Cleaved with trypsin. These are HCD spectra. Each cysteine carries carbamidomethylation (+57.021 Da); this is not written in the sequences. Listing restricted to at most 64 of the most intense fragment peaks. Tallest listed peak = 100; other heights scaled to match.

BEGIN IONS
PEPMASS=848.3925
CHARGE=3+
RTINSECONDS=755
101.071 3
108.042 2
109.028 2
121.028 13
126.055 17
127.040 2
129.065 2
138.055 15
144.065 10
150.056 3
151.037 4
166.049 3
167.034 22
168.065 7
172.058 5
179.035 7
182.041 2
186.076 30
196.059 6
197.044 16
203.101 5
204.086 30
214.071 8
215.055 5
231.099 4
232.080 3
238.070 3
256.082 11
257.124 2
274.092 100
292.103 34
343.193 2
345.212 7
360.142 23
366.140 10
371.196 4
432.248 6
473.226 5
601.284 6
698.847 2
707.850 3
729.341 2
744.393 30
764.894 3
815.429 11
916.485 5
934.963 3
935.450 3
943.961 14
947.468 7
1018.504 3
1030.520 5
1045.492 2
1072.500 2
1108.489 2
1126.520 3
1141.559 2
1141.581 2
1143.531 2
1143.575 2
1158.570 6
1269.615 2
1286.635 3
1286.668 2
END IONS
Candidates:
#1 TEELQQQNTAPTNSPTK with O-linked sugar of composition HexNAc1Hex1NeuAc1 (+656.228 Da); the site is not settled - 0.90
Fragment assignments:
345.212 y3 +PTK
432.248 y4 +S
744.393 y7 +PTN
815.429 y8 +A
916.485 y9 +T
1030.520 y10 +N
1158.570 y11 +Q
1286.635 y12 +Q
707.850 y13++ +Q
231.099 b2 +TE
360.142 b3 +E
473.226 b4 +L
601.284 b5 +Q
729.341 b6 +Q
1072.500 b9 +QNT
1143.531 b10 +A
1141.559 y11-NH3
1269.615 y12-NH3
698.847 y13-H2O++
1126.520 b10-NH3
203.101 a2
138.055 oxonium HexNAc fragment
144.065 oxonium HexNAc fragment
168.065 oxonium HexNAc-2H2O
186.076 oxonium HexNAc-H2O
204.086 oxonium HexNAc
274.092 oxonium NeuAc-H2O
292.103 oxonium NeuAc
366.140 oxonium HexHexNAc
943.961 Y0++
1045.492 Y1++
257.124 QQ internal
371.196 ELQ internal
101.071 imm. Q